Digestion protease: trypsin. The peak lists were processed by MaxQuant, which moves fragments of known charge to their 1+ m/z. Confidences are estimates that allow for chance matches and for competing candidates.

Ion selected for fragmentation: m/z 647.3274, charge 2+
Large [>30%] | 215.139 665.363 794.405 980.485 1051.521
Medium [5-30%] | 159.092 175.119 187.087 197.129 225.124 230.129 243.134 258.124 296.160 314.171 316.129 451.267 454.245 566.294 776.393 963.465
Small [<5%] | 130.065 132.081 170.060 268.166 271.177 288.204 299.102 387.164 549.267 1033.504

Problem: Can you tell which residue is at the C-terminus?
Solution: Arginine, symbol R.

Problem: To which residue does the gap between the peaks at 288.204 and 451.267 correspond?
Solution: The spacing comes out at 163.063. That corresponds to tyrosine (Y), residue mass 163.063.

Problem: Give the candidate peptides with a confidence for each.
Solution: ELAWEVDYLR - very high

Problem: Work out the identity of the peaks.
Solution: y1 +R (175.119); y2 +L (288.204); y3 +Y (451.267); y4 +D (566.294); y5 +V (665.363); y6 +E (794.405); y7 +W (980.485); y8 +A (1051.521); b2 +EL (243.134); b3 +A (314.171); y2-NH3 (271.177); y4-NH3 (549.267); y6-H2O (776.393); y7-NH3 (963.465); y8-H2O (1033.504); b2-H2O (225.124); b3-H2O (296.160); a2 (215.139); internal-AW-CO (230.129); internal-AW (258.124); internal-WE (316.129); internal-AWE (387.164); Imm-W (159.092)